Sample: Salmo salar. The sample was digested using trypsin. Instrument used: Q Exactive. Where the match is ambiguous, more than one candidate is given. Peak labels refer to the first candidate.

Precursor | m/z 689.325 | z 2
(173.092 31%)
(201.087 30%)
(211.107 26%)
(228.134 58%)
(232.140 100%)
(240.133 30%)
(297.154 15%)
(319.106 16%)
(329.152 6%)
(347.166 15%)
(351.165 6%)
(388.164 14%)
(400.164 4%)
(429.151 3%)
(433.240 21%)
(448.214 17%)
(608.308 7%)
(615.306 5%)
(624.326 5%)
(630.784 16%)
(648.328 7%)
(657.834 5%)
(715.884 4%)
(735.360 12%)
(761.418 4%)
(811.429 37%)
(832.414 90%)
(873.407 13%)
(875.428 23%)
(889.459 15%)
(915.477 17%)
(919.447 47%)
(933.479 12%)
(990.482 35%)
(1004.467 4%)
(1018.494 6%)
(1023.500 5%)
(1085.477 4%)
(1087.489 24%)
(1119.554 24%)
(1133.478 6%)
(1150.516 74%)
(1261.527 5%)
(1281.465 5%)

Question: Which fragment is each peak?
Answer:
y2	232.140
y3	347.166
y4	448.214
y6	648.328
y7	735.360
y8	832.414
y9	919.447
y10	990.482
y11	1150.516
b2	228.134
b3	388.164
y11-NH3	1133.478
y12-H2O++	630.784
b2-NH3	211.107
int. C[Carbamidomethyl]AS	319.106

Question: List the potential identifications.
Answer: VQC[Carbamidomethyl]ASPSSITN[Deamidated]GR - 99%